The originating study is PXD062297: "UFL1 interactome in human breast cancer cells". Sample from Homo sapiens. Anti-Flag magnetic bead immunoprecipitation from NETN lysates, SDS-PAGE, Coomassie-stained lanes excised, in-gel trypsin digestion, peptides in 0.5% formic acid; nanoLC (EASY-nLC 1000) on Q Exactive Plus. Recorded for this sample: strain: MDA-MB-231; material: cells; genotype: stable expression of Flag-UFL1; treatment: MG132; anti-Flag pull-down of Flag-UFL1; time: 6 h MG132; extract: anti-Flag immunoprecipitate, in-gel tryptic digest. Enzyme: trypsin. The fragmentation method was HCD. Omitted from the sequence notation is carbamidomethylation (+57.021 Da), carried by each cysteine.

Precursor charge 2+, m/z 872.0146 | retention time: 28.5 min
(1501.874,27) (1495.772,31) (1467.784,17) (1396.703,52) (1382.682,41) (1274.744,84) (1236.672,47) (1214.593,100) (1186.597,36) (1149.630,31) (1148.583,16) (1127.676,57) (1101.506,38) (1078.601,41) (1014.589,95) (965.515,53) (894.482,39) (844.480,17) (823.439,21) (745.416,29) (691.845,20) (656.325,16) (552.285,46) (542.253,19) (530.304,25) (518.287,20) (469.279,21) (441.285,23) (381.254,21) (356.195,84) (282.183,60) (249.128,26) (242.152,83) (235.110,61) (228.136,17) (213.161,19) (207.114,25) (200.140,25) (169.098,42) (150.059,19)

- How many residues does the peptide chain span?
  Its length is 15 residues.

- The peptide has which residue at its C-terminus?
  Lysine, written K.

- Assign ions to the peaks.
  y9 at 1014.589, b3 at 356.195, y11 at 1274.744, b2 at 242.152, y10 at 1127.676, y6 at 745.416, y13 at 1501.874, a4 at 441.285, b4 at 469.279, y4 at 518.287, y7 at 844.480

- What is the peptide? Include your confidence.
  LQNIFLGLVNIIEEK
Match probability: 0.99
Close rivals: nothing close

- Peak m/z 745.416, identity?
  Peak m/z 745.416 -> y6: the last 6 residues (NIIEEK), charge 1+.

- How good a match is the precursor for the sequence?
  Since the calculated m/z is 872.0062, the error works out to +9.6 ppm.

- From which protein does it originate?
  U2 snRNP-associated SURP motif-containing protein (U2SURP, O15042), residues 671 to 685.